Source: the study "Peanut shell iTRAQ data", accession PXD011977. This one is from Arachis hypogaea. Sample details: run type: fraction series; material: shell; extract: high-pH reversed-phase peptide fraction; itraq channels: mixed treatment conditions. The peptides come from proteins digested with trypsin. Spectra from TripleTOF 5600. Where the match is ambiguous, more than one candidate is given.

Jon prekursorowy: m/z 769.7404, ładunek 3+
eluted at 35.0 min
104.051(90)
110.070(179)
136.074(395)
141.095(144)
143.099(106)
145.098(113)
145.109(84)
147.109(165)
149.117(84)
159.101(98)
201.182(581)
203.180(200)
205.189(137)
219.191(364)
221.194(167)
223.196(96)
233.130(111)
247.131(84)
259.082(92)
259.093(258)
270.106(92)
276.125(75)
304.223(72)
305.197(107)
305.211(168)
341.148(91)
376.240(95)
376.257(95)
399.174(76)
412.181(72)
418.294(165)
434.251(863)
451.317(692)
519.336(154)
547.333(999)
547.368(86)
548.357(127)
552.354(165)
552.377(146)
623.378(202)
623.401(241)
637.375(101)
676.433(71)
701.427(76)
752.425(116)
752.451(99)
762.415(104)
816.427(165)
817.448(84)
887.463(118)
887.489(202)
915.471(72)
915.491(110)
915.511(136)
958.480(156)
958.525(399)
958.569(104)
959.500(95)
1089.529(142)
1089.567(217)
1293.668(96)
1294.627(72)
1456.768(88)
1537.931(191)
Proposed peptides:
- (+304.21)-EIPGN(+0.98)AAMFGVYEATK(+304.21)	strong
Modifications: an iTRAQ 8-plex tag on the N-terminus, deamidation on N5 and an iTRAQ 8-plex tag on K16 | Elemental formula: C90[13C]14H163N23[15N]2O31S | Calculated monoisotopic mass: 2306.2078 Da | Precursor error: -3.6 ppm | Explained intensity: 45% | Protein: Mitochondrial carnitine/acylcarnitine carrier-like protein (Ahy_Scaffold1g107446, A0A444WVX3) | Precursor neutral mass: 2306.199 Da
Ions assigned: 451.317 -> y1+, 552.377 -> y2+, 623.401 -> y3+, 752.451 -> y4+, 915.511 -> y5+, 434.251 -> b1+, 547.333 -> b2+, 701.427 -> b4+, 816.427 -> b5+, 887.489 -> b6+, 958.525 -> b7+, 1089.567 -> b8+, 1293.668 -> b10+, 519.336 -> a2+, 341.148 -> internal PGN(+0.98)A, 104.051 -> immonium M, 136.074 -> immonium Y